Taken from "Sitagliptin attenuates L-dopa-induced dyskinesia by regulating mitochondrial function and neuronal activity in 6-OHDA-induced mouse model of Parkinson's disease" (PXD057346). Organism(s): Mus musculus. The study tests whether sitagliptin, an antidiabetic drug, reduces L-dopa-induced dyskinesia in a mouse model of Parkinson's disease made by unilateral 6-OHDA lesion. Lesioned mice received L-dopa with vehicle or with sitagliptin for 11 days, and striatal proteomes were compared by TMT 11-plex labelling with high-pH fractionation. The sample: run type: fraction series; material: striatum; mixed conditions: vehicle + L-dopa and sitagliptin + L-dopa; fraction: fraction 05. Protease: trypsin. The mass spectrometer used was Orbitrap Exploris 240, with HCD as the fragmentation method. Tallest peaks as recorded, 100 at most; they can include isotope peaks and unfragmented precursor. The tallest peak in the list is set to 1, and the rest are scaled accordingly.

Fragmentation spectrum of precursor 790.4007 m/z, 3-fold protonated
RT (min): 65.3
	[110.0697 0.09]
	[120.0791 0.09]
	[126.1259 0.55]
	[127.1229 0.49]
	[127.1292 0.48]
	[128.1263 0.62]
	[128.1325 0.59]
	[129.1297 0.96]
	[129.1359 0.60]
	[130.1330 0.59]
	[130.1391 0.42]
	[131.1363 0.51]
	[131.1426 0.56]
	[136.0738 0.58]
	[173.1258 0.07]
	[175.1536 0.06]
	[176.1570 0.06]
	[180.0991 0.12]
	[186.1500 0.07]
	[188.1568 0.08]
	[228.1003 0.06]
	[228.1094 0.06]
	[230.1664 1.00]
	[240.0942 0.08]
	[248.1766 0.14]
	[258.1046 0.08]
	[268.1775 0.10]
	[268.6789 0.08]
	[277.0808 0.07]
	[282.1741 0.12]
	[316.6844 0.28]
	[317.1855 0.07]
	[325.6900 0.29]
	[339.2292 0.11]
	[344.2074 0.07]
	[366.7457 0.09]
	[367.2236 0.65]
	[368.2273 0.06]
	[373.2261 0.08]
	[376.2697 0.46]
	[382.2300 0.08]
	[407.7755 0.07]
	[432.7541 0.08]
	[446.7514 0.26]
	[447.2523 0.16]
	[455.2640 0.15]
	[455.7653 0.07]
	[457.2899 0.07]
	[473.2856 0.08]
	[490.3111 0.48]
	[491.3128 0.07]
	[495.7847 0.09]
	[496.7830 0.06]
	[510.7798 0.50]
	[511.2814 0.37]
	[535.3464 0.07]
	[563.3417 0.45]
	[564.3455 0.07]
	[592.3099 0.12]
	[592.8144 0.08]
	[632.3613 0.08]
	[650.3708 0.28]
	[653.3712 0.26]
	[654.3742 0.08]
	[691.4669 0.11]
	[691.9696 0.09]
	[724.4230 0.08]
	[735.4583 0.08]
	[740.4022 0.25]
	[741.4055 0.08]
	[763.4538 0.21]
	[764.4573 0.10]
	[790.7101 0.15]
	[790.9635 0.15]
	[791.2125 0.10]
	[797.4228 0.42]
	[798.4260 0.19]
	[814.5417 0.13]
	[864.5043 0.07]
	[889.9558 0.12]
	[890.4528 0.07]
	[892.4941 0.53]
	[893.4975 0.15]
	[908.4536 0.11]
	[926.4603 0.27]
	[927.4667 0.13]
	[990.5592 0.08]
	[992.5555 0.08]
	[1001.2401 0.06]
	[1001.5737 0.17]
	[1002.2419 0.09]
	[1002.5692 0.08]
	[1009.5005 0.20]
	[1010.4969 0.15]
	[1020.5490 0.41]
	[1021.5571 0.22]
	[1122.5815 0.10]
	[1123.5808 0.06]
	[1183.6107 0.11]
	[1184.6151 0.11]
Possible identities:
* (tmt)-HPVSLEQYLM(ox)EGSYNK(tmt) (confidence 0.99)
PTMs: a TMT 6/10/11-plex tag on the N-terminus, oxidation on M10 and a TMT 6/10/11-plex tag on K16
Theoretical neutral mass: 2368.2139 Da
Precursor error: -14.2 ppm
Share of listed intensity explained: 85%
Organism: Mus musculus
Measured neutral mass: 2368.180 Da
Order not shown by the fragments: P2-V3, L9-M10
Annotation: 110.0697 [immonium H], 126.1259 [reporter ion], 127.1229 [reporter ion], 127.1292 [reporter ion], 128.1263 [reporter ion], 128.1325 [reporter ion], 129.1297 [reporter ion], 129.1359 [reporter ion], 130.1330 [reporter ion], 130.1391 [reporter ion], 131.1363 [reporter ion], 131.1426 [reporter ion], 136.0738 [immonium Y], 230.1664 [whole tag], 240.0942 [internal EQ-H2O], 258.1046 [internal EQ], 277.0808 [internal M(ox)E], 282.1741 [b3++], 316.6844 [b4-H2O++], 317.1855 [b4-H2O++ iso1], 325.6900 [b4++], 339.2292 [a1], 367.2236 [b1], 368.2273 [b1 iso1], 373.2261 [b5-H2O++], 376.2697 [y1], 382.2300 [b5++], 446.7514 [b6++], 447.2523 [b6++ iso1], 473.2856 [y2-NH3], 490.3111 [y2], 491.3128 [y2 iso1], 510.7798 [b7++], 511.2814 [b7++ iso1], 535.3464 [a3], 563.3417 [b3], 564.3455 [b3 iso1], 592.3099 [b8++], 592.8144 [b8++ iso1], 632.3613 [b4-H2O], 650.3708 [b4], 653.3712 [y3], 654.3742 [y3 iso1], 735.4583 [a5], 740.4022 [y4], 741.4055 [y4 iso1], 763.4538 [b5], 764.4573 [b5 iso1], 797.4228 [y5], 798.4260 [y5 iso1], 864.5043 [a6], 892.4941 [b6], 893.4975 [b6 iso1], 908.4536 [y6-H2O], 926.4603 [y6], 927.4667 [y6 iso1], 992.5555 [a7], 1009.5005 [y7-CH4SO], 1010.4969 [y7-CH4SO iso1], 1020.5490 [b7], 1021.5571 [b7 iso1], 1122.5815 [y8-CH4SO], 1123.5808 [y8-CH4SO iso1], 1183.6107 [b8], 1184.6151 [b8 iso1]